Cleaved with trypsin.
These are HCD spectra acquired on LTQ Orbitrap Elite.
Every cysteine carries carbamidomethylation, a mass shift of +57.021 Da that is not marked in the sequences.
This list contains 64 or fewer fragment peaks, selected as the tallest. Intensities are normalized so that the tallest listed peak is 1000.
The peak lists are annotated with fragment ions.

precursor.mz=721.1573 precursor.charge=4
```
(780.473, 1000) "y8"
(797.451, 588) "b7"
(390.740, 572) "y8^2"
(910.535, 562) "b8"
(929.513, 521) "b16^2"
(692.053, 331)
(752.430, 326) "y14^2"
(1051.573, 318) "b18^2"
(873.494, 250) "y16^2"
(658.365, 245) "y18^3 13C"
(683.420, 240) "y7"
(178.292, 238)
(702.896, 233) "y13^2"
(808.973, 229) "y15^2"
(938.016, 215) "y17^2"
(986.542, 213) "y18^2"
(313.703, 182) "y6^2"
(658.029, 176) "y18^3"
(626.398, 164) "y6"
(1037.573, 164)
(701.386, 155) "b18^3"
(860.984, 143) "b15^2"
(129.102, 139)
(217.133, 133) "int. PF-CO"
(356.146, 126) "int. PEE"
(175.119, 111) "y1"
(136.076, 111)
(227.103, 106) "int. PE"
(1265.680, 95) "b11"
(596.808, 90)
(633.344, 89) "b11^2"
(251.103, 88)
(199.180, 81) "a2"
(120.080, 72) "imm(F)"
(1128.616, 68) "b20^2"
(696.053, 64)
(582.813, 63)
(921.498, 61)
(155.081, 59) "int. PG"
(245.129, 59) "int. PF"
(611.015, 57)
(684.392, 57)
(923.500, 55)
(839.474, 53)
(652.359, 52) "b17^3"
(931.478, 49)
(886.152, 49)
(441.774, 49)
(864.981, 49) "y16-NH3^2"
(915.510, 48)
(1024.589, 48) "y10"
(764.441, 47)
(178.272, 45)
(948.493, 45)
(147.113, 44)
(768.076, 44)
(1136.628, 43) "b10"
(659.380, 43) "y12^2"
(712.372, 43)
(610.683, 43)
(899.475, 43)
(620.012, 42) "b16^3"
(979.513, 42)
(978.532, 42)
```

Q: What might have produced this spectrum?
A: ILGRELDLPEELVSRHPFPGPGLAIR
Confidence: 0.99